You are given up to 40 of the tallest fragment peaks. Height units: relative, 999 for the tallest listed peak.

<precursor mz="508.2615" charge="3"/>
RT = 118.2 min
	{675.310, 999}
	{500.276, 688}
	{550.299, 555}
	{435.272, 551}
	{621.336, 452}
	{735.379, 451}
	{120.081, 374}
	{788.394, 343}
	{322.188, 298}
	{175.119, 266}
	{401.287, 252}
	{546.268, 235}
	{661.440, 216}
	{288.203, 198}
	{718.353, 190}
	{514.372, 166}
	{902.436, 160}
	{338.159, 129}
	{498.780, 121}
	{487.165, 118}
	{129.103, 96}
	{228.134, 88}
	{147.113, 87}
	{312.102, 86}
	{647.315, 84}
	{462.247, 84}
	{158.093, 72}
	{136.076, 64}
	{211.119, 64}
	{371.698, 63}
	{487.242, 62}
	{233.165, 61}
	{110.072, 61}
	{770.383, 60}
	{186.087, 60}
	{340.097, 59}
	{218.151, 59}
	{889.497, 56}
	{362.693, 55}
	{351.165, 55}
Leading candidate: [+42.0106]-ARFEELNADLFR
Certainty: low, 40%
Peak assignments: y1 +R 175.12, y2 +F 322.19, y3 +L 435.27, y4 +D 550.30, y5 +A 621.34, y6 +N 735.38, b4 546.27, b5 +E 675.31, b5++ 338.16, b6 +L 788.39, b7 +N 902.44, b8++ +A 487.24, y1-NH3 158.09, y6-NH3 718.35, b6-H2O 770.38, a5 647.32, internal NA 186.09, internal LN 228.13, Imm-F 120.08

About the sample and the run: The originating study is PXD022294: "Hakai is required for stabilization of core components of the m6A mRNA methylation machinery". The sample analysed here came from Drosophila melanogaster. Recorded for this sample: strain: S2R+; material: cells; silac mix: Hakai knockdown (heavy) vs lacZ control knockdown (light), forward. The sample was digested using trypsin. Instrument and fragmentation method: Q Exactive Plus, HCD.